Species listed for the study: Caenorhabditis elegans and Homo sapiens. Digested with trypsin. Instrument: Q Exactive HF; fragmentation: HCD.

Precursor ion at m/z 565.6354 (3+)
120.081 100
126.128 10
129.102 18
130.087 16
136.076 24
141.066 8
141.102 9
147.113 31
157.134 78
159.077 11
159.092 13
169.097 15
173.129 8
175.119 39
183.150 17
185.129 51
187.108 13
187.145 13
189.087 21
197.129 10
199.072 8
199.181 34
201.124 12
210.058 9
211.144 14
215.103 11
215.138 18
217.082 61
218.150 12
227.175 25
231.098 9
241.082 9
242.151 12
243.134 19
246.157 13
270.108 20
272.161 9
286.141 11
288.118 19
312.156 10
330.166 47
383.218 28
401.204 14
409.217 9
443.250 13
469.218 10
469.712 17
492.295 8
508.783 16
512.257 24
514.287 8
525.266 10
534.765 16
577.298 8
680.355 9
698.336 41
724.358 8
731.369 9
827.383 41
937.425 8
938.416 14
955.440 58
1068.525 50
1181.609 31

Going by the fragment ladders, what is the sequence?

The precursor m/z of 565.6354 at charge 3+ translates to a neutral mass of 1693.884 Da.

Reading from the C-terminal end, the y series starts at water plus a proton (19.018):
y1 175.119: +156.101 = R
y2 246.157: +71.038 = A
y3 383.218: +137.061 = H
y4 512.257: +129.039 = E
y5 698.336: +186.079 = W
y6 827.383: +129.047 = E
y7 955.440: +128.057 = Q
y8 1068.525: +113.085 = L/I
y9 1181.609: +113.084 = L/I
What remains between the final y ion and the whole peptide (MH+)? 513.28 = a gap that this step does not resolve

Take a proton (1.007) as the start and read the b series from the N-terminus:
b2 185.129: +184.122 = a gap consistent with A + L/I
b3 272.161: +87.032 = S
b4 401.204: +129.043 = E
b5 514.287: +113.083 = L/I

Sequence with mass gaps: [gap 184.122]SELLLQEWEHAR. Each L may be isoleucine.

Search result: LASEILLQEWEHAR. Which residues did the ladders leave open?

- LA: calculated 184.121, observed 184.122
Total: 1693.879 Da calculated, 1693.884 Da from the precursor.

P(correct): 99%
Ions assigned: 175.119 (y1), 246.157 (y2), 383.218 (y3), 512.257 (y4), 698.336 (y5), 827.383 (y6), 955.440 (y7), 1068.525 (y8), 534.765 (y8(2+)), 1181.609 (y9), 185.129 (b2), 272.161 (b3), 401.204 (b4), 514.287 (b5), 937.425 (y7-18), 938.416 (y7-17), 469.218 (y7-18(2+)), 469.712 (y7-17(2+)), 157.134 (a2), 141.066 (int. AS-18), 159.077 (int. AS), 189.087 (int. SE-28), 199.072 (int. SE-18), 199.181 (int. IL-28), 215.138 (int. EI-28), 217.082 (int. SE), 227.175 (int. IL), 242.151 (int. LQ), 243.134 (int. EI), 270.108 (int. ASE-18), 288.118 (int. ASE), 312.156 (int. SEI-18), 330.166 (int. SEI), 443.250 (int. SEIL), 159.092 (imm. W)